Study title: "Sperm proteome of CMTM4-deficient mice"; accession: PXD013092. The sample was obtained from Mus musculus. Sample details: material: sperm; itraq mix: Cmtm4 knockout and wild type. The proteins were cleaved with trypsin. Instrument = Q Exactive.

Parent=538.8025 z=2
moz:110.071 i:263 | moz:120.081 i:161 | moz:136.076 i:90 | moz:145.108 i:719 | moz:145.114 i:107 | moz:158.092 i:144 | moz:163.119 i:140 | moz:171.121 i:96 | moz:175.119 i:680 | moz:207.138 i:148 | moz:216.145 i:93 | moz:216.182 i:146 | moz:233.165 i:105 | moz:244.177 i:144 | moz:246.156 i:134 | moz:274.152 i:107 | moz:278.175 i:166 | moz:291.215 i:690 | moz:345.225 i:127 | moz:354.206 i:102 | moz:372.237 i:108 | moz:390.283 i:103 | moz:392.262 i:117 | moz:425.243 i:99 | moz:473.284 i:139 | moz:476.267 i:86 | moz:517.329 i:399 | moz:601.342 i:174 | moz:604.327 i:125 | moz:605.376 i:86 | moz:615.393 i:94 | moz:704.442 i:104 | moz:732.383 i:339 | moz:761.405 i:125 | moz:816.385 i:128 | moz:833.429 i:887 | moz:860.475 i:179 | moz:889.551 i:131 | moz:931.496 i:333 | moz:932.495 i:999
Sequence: [+144.1021]-VTMQQVAR (prob. 99%)
Modified residues: an iTRAQ 4-plex tag on the N-terminus
Formula: C42[13C]3H81N14[15N]O13S
Theoretical neutral mass: 1075.5930 Da
Backbone bonds with an ion: 7 of 7
Organism: Mus musculus
Observed mass: 1075.590 Da
Residues whose order the peaks leave open: none
Fragment matches: 145.108 intact tag; 158.092 y1-NH3; 175.119 y1; 216.182 a1; 244.177 b1; 246.156 y2; 345.225 b2; 473.284 y4; 476.267 b3; 601.342 y5; 604.327 b4; 732.383 b5; 833.429 y7